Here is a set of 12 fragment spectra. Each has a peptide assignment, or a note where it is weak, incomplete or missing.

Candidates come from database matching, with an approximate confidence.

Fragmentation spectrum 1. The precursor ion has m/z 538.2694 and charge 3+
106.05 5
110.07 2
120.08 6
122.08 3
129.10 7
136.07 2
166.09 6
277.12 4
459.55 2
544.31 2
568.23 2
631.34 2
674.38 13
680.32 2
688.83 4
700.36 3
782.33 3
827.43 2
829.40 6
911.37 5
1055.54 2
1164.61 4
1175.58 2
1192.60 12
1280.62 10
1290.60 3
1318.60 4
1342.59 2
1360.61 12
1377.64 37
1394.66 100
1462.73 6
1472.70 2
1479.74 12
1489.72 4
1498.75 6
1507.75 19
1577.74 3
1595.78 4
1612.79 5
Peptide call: NGERIEKVEHSDLS
Confidence in the match: high
Modifications: none
Molecular formula: C66H109N21O26
Error: +0.7 ppm
Bond coverage: 6 of 13
Stretches of unproven order: G2-K7, V8-E9, S11-D12
Fragment annotation:
ion	m/z
y1	106.05
H immonium	110.07
b12-H2O++	688.83
b7	827.43
b9	1055.54
a10	1164.61
b10-NH3	1175.58
b10	1192.60
b12-NH3	1377.64
b12	1394.66
a13	1479.74
b13-H2O	1489.72
y13	1498.75
b13	1507.75
prec	1612.79

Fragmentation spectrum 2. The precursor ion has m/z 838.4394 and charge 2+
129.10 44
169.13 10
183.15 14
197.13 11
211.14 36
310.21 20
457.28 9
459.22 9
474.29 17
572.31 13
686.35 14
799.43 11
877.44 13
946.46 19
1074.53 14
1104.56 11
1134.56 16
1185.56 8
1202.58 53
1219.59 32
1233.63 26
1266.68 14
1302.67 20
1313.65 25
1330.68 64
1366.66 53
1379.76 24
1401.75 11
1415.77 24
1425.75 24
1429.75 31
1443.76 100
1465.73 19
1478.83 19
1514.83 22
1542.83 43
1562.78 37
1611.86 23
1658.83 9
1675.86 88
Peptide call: LPVFDNLM[Oxidation]QQKLVD
Confidence in the match: very high
Modifications: oxidation on M8
Molecular formula: C75H122N18O23S
Error: -0.5 ppm
Bond coverage: 13 of 13
Stretches of unproven order: none
Fragment annotation:
ion	m/z
int. PV-CO	169.13
a2	183.15
int. PV	197.13
b2	211.14
b3	310.21
b4	457.28
int. PVFD	459.22
y4	474.29
b5	572.31
b6	686.35
b7	799.43
y7	877.44
b8	946.46
b9	1074.53
y9	1104.56
b10-NH3	1185.56
b10	1202.58
y10	1219.59
b11-CH4SO	1266.68
y11-CH4SO	1302.67
b11-NH3	1313.65
b11	1330.68
y11	1366.66
b12-CH4SO	1379.76
a12	1415.77
b12-H2O	1425.75
b12	1443.76
y12	1465.73
b13-CH4SO	1478.83
a13	1514.83
b13	1542.83
y13	1562.78
prec	1675.86

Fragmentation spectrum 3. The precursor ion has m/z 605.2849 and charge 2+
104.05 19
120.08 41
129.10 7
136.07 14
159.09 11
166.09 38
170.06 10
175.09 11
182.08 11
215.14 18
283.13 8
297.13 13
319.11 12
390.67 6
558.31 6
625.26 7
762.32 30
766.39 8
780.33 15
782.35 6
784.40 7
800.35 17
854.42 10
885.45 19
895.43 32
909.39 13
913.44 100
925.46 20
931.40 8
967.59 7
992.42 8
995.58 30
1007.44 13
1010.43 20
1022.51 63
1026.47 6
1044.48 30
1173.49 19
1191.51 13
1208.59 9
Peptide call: LPFHTSTEMF
Confidence in the match: high
Modifications: none
Molecular formula: C56H80N12O16S
Error: +1.4 ppm
Bond coverage: 3 of 9
Stretches of unproven order: L1-T7
Fragment annotation:
ion	m/z
M immonium	104.05
F immonium	120.08
y1	166.09
y2	297.13
b7-H2O	766.39
b7	784.40
a8	885.45
b8-H2O	895.43
b8	913.44
b9-H2O	1026.47
b9	1044.48

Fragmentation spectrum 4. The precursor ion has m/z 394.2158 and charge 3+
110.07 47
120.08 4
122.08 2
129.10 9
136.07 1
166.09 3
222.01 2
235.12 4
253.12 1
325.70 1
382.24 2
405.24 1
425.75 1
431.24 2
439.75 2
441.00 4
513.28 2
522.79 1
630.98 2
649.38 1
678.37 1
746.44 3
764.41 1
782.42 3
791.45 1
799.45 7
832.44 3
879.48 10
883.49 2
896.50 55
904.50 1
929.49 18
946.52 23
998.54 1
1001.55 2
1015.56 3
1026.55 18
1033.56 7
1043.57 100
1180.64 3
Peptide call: HPPNRRGISF
Confidence in the match: high
Modifications: none
Molecular formula: C52H81N19O13
Error: -0.5 ppm
Bond coverage: 4 of 9
Stretches of unproven order: P3-I8
Fragment annotation:
ion	m/z
H immonium	110.07
F immonium	120.08
y1	166.09
b2	235.12
y2	253.12
int. PPNRRG	678.37
y7-NH3	832.44
y8-NH3	929.49
y8	946.52
b9	1015.56
y9-NH3	1026.55
y9	1043.57

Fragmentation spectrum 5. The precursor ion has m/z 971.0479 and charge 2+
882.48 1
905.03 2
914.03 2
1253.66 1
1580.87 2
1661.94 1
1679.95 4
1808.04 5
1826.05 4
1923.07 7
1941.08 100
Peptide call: PKRKAEGDAKGDKAKVKD
Confidence in the match: high
Modifications: none
Molecular formula: C82H145N27O27
Error: +0.5 ppm
Bond coverage: 5 of 17
Stretches of unproven order: P1-D8, A9-D12, K13-K15
Fragment annotation:
ion	m/z
b8	882.48
b12	1253.66
b15	1580.87
b16-H2O	1661.94
b16	1679.95
b17	1808.04
prec	1941.08

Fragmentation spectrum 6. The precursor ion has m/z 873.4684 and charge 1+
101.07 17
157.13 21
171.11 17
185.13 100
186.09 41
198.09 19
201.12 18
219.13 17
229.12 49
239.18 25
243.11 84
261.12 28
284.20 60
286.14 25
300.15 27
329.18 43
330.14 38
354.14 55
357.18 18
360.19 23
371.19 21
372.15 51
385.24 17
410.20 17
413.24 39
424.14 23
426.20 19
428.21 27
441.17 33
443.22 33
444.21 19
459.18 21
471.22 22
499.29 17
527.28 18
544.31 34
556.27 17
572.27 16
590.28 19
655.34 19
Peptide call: IAVENQLS
Confidence in the match: low
Other contenders: LAVEGGQSL - very low; GLLENQLS - very low
More than one peptide fits the precursor and some of the fragments.
Fragment annotation, taking the likeliest candidate:
ion	m/z
Q immonium	101.07
a2	157.13
b2	185.13
y2-H2O	201.12
y2	219.13
b3	284.20
int. AVE	300.15
y3-H2O	329.18
int. ENQ-H2O	354.14
int. ENQ	372.15
a4	385.24
b4	413.24
y4-H2O	443.22
y4-NH3	444.21
int. VENQ	471.22
a5	499.29
b5	527.28
y5-H2O	572.27
y5	590.28
b6	655.34

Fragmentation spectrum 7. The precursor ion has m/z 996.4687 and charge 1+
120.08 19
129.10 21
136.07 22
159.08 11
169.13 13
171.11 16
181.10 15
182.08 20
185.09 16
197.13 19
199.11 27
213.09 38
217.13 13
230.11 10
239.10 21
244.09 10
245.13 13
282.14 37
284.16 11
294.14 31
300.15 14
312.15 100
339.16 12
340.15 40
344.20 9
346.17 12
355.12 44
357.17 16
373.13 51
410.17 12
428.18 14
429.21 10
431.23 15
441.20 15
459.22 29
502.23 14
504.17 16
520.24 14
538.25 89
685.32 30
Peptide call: DPVFPTTGY
Confidence in the match: very high
Modifications: none
Molecular formula: C47H65N9O15
Error: +1.4 ppm
Bond coverage: 7 of 8
Stretches of unproven order: D1-P2
Fragment annotation:
ion	m/z
F immonium	120.08
Y immonium	136.07
int. TG	159.08
int. PV-CO	169.13
int. PT-CO	171.11
int. PT-H2O	181.10
y1	182.08
a2	185.09
int. PV	197.13
int. PT	199.11
b2	213.09
int. FP-CO	217.13
y2	239.10
int. FP	245.13
int. PTT-H2O	282.14
a3	284.16
int. PTT	300.15
b3	312.15
y3	340.15
int. PVF	344.20
int. FPT	346.17
int. PTTG	357.17
a4	431.23
y4	441.20
b4	459.22
y5-H2O	520.24
y5	538.25
y6	685.32

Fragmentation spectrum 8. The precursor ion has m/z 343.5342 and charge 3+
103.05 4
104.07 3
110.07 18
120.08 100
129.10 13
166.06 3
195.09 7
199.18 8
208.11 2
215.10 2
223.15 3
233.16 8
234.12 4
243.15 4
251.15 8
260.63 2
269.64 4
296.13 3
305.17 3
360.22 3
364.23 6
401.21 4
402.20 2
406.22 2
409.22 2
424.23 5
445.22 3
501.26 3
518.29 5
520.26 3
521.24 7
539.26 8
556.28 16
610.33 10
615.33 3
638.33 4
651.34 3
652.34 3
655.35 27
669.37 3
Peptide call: FLLHGTKNV
Confidence in the match: high
Modifications: none
Molecular formula: C48H77N13O12
Error: -0.7 ppm
Bond coverage: 3 of 8
Stretches of unproven order: F1-L3, G5-T6, K7-V9
Fragment annotation:
ion	m/z
H immonium	110.07
F immonium	120.08
int. HG	195.09
y2-NH3	215.10
int. LH-CO	223.15
a2	233.16
b2-H2O	243.15
int. LH	251.15
int. HGT	296.13
y3	360.22
int. LLH	364.23
int. GTKN	401.21
int. LHGT	409.22
int. HGTK	424.23
y5-NH3	501.26
y5	518.29
y6-NH3	638.33
y6	655.35
b6	669.37

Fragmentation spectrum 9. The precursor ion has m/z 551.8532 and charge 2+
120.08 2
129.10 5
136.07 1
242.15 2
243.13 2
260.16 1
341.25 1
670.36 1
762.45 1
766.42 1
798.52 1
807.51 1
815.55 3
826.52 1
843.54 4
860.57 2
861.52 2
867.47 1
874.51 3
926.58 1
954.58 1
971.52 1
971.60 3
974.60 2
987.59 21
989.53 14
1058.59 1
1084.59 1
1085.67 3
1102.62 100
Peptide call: KLVKNLFQL
Confidence in the match: high
Modifications: none
Molecular formula: C53H91N13O12
Error: +0.8 ppm
Bond coverage: 5 of 8
Stretches of unproven order: K4-F7
Fragment annotation:
ion	m/z
F immonium	120.08
y2-H2O	242.15
y2-NH3	243.13
y2	260.16
b3	341.25
y6	762.45
a7	815.55
b7-NH3	826.52
b7	843.54
y7	861.52
b8-NH3	954.58
b8	971.60
y8	974.60

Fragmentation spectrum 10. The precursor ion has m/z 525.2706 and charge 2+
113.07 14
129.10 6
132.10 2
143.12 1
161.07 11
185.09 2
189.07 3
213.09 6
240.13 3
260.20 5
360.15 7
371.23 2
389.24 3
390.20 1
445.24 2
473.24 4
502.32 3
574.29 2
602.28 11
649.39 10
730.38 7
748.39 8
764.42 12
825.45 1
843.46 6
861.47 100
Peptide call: GMPDFLEKL
Confidence in the match: very high
Modifications: none
Molecular formula: C48H76N10O14S
Error: +0.3 ppm
Bond coverage: 7 of 8
Stretches of unproven order: G1-M2
Fragment annotation:
ion	m/z
y1	132.10
a2	161.07
int. PD-CO	185.09
b2	189.07
int. PD	213.09
y2	260.20
int. PDF	360.15
y3-H2O	371.23
y3	389.24
int. FLE	390.20
int. PDFL	473.24
y4	502.32
int. PDFLE	602.28
y5	649.39
int. PDFLEK	730.38
y6	764.42
y7-H2O	843.46
y7	861.47

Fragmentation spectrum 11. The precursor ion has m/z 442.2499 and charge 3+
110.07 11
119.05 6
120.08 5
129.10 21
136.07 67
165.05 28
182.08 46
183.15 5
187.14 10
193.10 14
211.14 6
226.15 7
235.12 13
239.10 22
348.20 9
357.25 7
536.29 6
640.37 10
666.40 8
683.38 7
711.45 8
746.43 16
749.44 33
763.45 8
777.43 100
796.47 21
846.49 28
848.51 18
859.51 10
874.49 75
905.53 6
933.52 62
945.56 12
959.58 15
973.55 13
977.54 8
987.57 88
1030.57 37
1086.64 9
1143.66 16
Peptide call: LPHLERIQVGY
Confidence in the match: very high
Modifications: none
Molecular formula: C61H97N17O16
Error: -1.5 ppm
Bond coverage: 7 of 10
Stretches of unproven order: L1-P2, L4-R6
Fragment annotation:
ion	m/z
H immonium	110.07
Y immonium	136.07
y1	182.08
a2	183.15
b2	211.14
y2	239.10
b3	348.20
int. HLER	536.29
b6	746.43
b7	859.51
a8	959.58
y8	977.54
b8	987.57
b9	1086.64
b10	1143.66

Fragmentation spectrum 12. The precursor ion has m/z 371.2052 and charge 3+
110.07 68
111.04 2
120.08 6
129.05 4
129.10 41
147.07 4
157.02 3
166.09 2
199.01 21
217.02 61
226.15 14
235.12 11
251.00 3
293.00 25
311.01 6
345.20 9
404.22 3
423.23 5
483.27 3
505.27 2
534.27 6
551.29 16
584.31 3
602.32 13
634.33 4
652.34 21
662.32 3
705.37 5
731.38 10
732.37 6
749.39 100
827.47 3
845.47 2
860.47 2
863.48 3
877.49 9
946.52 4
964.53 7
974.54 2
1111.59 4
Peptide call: HPKPTQRTF
Confidence in the match: very high
Modifications: none
Molecular formula: C50H78N16O13
Error: +0.3 ppm
Bond coverage: 8 of 8
Stretches of unproven order: none
Fragment annotation:
ion	m/z
H immonium	110.07
F immonium	120.08
y1	166.09
int. PK	226.15
b2	235.12
b3-H2O	345.20
y3	423.23
int. PTQR	483.27
y4-NH3	534.27
y4	551.29
int. PTQRT	584.31
y5-H2O	634.33
y5	652.34
y6-H2O	731.38
y6	749.39
b7	845.47
y7-NH3	860.47
y7	877.49
b8	946.52
y8	974.54
prec	1111.59

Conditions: Sample preparation did not include digestion with a protease. The experiment used Orbitrap Fusion Lumos as its mass spectrometer.